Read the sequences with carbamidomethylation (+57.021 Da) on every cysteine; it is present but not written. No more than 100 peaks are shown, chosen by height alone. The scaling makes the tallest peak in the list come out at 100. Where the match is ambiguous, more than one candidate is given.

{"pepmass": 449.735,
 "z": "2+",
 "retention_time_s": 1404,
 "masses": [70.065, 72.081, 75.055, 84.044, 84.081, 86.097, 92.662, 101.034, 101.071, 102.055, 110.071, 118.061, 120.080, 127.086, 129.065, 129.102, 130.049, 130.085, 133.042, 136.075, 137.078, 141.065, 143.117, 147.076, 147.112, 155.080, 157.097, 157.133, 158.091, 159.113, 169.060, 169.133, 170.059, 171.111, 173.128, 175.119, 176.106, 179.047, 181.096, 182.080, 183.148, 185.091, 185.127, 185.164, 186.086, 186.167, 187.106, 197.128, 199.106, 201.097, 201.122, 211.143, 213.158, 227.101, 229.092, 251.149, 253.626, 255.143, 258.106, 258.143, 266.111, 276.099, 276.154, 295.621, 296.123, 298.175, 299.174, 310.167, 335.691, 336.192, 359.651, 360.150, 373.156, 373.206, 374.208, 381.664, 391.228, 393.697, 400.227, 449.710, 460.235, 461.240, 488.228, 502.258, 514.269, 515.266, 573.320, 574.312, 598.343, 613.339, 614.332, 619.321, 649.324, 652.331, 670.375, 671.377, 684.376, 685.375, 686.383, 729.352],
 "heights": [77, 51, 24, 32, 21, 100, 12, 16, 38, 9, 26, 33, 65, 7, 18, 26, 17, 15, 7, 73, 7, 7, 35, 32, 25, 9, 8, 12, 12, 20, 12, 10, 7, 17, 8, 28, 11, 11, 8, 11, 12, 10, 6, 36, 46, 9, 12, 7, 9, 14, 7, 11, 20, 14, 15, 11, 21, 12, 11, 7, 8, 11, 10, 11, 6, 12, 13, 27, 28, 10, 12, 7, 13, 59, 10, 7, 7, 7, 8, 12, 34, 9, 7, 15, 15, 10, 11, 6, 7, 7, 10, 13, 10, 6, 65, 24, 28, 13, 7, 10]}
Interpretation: (carb)-GQPLSPEK
ID confidence: probable, 90%
Modifications: carbamylation on the N-terminus
Chemical formula: C38H63N11O14
Calculated monoisotopic mass: 897.4556 Da
Intensity explained: 36%
Bonds covered: 7 of 7
Species: Homo sapiens
Order taken from the database: none
Fragment matches: 86.097 = Imm-L/I; 70.065 = Imm-P; 670.375 = y6; 373.206 = y3; 101.071 = Imm-Q; 460.235 = y4; 84.044 = Imm-E-18; 335.691 = y6(2+); 129.102 = y1-18; 147.112 = y1; 671.377 = y6 isotope; 84.081 = Imm-K-17; 101.034 = b1; 130.085 = y1-17; 229.092 = b2; 201.097 = a2; 298.175 = int. PLS; 573.320 = y5; 374.208 = y3 isotope; 336.192 = y6(2+) isotope; 276.154 = y2; 102.055 = Imm-E; 461.240 = y4 isotope; 258.143 = y2-18

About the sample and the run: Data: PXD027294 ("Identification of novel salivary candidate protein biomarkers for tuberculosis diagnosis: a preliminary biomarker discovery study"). Sample species: Homo sapiens. Recorded for this sample: material: saliva. The proteins had been digested by trypsin. Acquisition: HCD on Q Exactive.